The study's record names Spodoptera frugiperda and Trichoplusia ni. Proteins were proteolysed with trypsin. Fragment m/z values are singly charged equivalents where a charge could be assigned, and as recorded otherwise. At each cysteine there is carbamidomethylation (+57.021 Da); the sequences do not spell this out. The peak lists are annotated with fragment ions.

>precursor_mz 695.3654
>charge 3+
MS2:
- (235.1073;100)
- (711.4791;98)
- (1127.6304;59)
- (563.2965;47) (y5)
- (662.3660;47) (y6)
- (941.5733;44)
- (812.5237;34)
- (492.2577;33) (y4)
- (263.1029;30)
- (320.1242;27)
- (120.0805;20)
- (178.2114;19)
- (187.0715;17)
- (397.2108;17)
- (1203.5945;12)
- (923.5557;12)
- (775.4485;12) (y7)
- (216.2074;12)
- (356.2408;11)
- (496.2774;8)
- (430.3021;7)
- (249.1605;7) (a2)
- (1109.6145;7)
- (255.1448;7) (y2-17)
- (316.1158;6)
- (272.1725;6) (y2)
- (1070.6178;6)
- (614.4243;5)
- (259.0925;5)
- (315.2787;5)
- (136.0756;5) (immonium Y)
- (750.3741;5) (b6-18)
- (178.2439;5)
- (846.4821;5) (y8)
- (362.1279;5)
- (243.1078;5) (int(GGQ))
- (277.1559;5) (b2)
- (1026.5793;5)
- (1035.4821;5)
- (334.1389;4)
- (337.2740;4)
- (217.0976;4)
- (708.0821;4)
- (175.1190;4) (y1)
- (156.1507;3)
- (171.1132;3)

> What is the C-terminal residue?
That is arginine (R).

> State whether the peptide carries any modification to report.
Negative.

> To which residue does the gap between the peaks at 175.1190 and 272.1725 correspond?
Gap of 97.0535 observed, consistent with residue mass 97.0528 for proline (P).

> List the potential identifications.
IYNTLYIGGQDALVAGYPR
Confidence: 0.99

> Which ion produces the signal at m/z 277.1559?
Assignment for m/z 277.1559: b2, i.e. the first 2 residues (IY), charge 1+.

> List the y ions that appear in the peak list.
y1, y2, y4, y5, y6, y7 and y8.

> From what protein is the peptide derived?
Splicing factor 3B subunit 1 (LOC118267312, A0A9R0E5H7, Spodoptera frugiperda), residues 1302 to 1320; number of other genes with the same peptide: 3.